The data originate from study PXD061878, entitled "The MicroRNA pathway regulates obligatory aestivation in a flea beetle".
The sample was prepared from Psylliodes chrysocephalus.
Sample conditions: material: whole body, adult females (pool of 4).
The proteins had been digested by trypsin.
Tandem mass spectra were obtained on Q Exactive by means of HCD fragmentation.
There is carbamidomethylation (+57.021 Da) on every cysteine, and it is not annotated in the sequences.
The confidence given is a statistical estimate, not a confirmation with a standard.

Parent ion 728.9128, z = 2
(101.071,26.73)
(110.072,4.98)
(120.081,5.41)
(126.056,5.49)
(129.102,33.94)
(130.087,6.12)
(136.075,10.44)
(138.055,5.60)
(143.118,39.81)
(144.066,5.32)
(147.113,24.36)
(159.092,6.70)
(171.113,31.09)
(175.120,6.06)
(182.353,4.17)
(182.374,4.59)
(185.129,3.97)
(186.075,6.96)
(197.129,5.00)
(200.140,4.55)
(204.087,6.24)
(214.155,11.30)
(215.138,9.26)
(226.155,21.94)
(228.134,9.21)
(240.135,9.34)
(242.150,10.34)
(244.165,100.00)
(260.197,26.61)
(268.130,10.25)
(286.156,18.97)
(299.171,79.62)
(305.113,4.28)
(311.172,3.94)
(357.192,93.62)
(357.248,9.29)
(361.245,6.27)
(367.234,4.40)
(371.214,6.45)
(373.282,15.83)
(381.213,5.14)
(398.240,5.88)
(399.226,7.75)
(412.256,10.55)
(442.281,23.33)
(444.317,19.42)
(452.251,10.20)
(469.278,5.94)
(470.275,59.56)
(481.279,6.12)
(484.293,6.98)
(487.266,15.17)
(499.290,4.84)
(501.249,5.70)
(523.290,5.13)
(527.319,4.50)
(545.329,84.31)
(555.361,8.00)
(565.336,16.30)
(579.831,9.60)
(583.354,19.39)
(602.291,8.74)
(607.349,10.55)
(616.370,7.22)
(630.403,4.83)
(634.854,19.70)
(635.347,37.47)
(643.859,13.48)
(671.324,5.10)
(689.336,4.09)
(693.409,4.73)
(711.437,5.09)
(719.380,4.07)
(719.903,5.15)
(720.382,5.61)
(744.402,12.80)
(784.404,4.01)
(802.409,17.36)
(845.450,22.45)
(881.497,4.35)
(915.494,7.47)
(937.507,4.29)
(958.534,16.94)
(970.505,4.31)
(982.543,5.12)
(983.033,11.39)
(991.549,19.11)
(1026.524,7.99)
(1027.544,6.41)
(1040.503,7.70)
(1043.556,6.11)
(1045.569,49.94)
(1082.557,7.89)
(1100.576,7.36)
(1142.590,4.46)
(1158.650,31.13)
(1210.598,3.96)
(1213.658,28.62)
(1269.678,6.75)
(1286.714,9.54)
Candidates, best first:
- AVQLSLTHSYLPK (0.99)
PTMs: none
Molecular formula: C67H109N17O19
Theoretical neutral mass: 1455.8086 Da
Protein's organism: Psylliodes chrysocephalus
Measured neutral mass: 1455.811 Da
Assignments: 244.165 -> y2; 299.171 -> b3; 1045.569 -> y9; 143.118 -> a2; 635.347 -> y11-17(2+); 129.102 -> y1-18; 1158.650 -> y10; 171.113 -> b2; 1213.658 -> b11; 101.071 -> imm Q; 147.113 -> y1; 845.450 -> y7; 226.155 -> y2-18; 634.854 -> y11-18(2+); 958.534 -> y8; 643.859 -> y11(2+); 744.402 -> y6; 214.155 -> int. QL-28; 412.256 -> b4; 607.349 -> y5; 136.075 -> imm Y; 242.150 -> int. QL; 579.831 -> y10(2+); 1286.714 -> y11; 357.248 -> y3; 215.138 -> int. LT; 228.134 -> int. VQ; 1082.557 -> b10-18; 1100.576 -> b10; 1269.678 -> y11-17; 1027.544 -> y9-18; 481.279 -> b5-18; 130.087 -> y1-17; 501.249 -> int. HSYL; 719.903 -> precursor-18(2+); 523.290 -> y9(2+); 197.129 -> int. LT-18; 110.072 -> imm H; 499.290 -> b5; 200.140 -> int. VQ-28; 937.507 -> b9